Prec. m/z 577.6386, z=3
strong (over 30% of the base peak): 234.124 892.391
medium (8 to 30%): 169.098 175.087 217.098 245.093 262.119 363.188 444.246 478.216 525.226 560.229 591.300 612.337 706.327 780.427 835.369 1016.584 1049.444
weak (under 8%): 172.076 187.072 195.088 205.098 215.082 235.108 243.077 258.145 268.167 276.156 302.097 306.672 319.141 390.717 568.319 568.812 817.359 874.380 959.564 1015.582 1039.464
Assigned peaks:
m/z 276.16: y_2+
m/z 444.25: y_4+
m/z 258.15: y_5++
m/z 612.34: y_6+
m/z 306.67: y_6++
m/z 780.43: y_8+
m/z 390.72: y_8++
m/z 169.10: b_2+
m/z 268.17: b_3+
What it could be: {"PAVVEESAPAPAPAPAEK": "highly likely"}
Modified residues: none; Intensity explained: 14%; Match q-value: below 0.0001; Organism: Danio rerio; Order not shown by the fragments: P1-A2, V4-A10, P11-A12, P15-A16, E17-K18
Probably mixed in: NFGEDIDSEK [z=2] - b_2+ 262.12, b_3+ 319.14, y_3+ 363.19, y_4+ 478.22, y_5+ 591.30, y_6+ 706.33, y_7+ 835.37, y_8+ 892.39, y_9+ 1039.46

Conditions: The sample originates from Danio rerio. The proteins had been digested by trypsin. The fragments were produced by HCD.